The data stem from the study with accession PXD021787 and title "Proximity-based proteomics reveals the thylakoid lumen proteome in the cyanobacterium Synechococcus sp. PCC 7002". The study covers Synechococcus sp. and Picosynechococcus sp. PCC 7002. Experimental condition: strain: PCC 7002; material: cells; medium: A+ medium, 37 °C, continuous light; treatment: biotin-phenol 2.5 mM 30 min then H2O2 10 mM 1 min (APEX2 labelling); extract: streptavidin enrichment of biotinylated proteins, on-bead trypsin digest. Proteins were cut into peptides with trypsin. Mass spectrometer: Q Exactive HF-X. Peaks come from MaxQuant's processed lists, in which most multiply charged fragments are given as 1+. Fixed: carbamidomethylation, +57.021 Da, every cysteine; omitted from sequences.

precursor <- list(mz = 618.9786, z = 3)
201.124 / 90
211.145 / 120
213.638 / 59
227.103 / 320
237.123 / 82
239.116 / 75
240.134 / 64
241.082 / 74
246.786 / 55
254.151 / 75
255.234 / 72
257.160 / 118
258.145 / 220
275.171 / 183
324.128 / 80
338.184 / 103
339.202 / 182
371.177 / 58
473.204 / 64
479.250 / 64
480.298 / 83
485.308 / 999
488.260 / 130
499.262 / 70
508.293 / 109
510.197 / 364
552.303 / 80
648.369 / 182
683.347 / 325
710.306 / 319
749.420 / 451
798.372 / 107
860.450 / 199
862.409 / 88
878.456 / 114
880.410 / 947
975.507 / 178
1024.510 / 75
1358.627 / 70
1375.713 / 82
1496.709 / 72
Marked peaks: {"275.171": "y(2)", "485.308": "y(4)", "648.369": "y(5)", "749.420": "y(6)", "878.456": "y(7)", "975.507": "y(8)", "488.260": "y(8)(2+)", "508.293": "b(5)", "880.410": "b(9)", "257.160": "y(2)-H2O", "258.145": "y(2)-NH3", "860.450": "y(7)-H2O", "479.250": "y(8)-H2O(2+)", "254.151": "b(3)-H2O", "862.409": "b(9)-H2O", "201.124": "VT internal", "211.145": "PL internal", "227.103": "PE internal", "324.128": "HGE internal", "338.184": "TVH internal", "339.202": "PLQ internal"}
Possible identities:
1. AVTVHGEADPETYPLQK (probable)
Cleavages seen: 7 of 16
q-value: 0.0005
Protein: Asparagine--tRNA ligase (asnS, B1XKH1)
Position in protein: 91-107
Observed mass: 1853.914 Da